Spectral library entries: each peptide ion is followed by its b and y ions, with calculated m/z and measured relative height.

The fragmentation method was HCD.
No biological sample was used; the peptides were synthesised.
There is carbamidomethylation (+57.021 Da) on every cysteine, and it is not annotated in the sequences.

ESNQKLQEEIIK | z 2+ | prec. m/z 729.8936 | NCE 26
147.113 / 45 y1
260.197 / 55 y2
373.281 / 9 y3
502.324 / 18 y4
543.757 / 36 b9++
621.856 / 36 y10++
631.366 / 27 y5
665.372 / 64 y11++
700.362 / 27 b6
759.425 / 45 y6
872.509 / 100 y7
1000.604 / 45 y8
1086.506 / 27 b9
1199.590 / 27 b10
1312.674 / 18 b11

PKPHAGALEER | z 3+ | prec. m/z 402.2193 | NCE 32
175.119 / 45 y1
217.106 / 4 y3++
226.155 / 20 b2
230.637 / 13 b4++
266.156 / 7 b5++
273.648 / 4 y4++
294.666 / 7 b6++
304.162 / 50 y2
330.185 / 12 b7++
433.204 / 27 y3
441.725 / 76 y8++
451.248 / 4 b9++
460.267 / 4 b4
490.251 / 28 y9++
546.288 / 35 y4
554.299 / 9 y10++
617.325 / 19 y5
659.362 / 4 b7
674.347 / 94 y6
745.384 / 100 y7
882.443 / 19 y8
979.496 / 5 y9

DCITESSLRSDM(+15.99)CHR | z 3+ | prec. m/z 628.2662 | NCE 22
276.065 / 37 b2
389.149 / 12 b3
490.197 / 5 b4
545.748 / 2 y8++
589.264 / 5 y9++
632.780 / 19 y10++
697.301 / 24 y11++
747.825 / 100 y12++
804.367 / 75 y13++

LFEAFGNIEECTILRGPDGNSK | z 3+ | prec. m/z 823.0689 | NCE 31
147.113 / 6 y1
234.145 / 9 y2
261.160 / 81 b2
390.202 / 31 b3
405.209 / 38 y4
415.709 / 2 y8++
461.239 / 18 b4
472.251 / 3 y9++
520.236 / 2 y5
579.317 / 2 y11++
608.308 / 2 b5
617.289 / 5 y6
659.333 / 11 y12++
665.329 / 1 b6
674.310 / 20 y7
723.854 / 15 y13++
779.372 / 11 b7
788.375 / 40 y14++
830.411 / 15 y8
844.917 / 26 y15++
892.456 / 2 b8
901.939 / 21 y16++
930.449 / 100 y17++
943.496 / 15 y9
1003.984 / 72 y18++
1039.502 / 57 y19++
1056.580 / 7 y10
1104.024 / 55 y20++
1157.627 / 7 y11
1177.558 / 9 y21++
1317.658 / 12 y12
1446.701 / 8 y13
1575.743 / 12 y14
1688.827 / 2 y15
1802.870 / 2 y16

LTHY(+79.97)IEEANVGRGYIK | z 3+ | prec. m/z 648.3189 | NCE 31
147.113 / 100 y1
215.139 / 27 b2
260.197 / 6 y2
352.198 / 29 b3
453.761 / 6 y8++
483.702 / 6 b7++
489.280 / 33 y9++
553.801 / 8 y10++
595.228 / 29 b4
618.323 / 17 y11++
625.776 / 6 b10++
674.865 / 29 y12++
693.404 / 44 y6
708.312 / 17 b5
732.338 / 4 b12++
760.848 / 19 b13++
792.473 / 8 y7
796.379 / 71 y13++
837.354 / 25 b6
842.380 / 79 b14++
864.909 / 50 y14++
898.922 / 33 b15++
906.516 / 19 y8
966.397 / 25 b7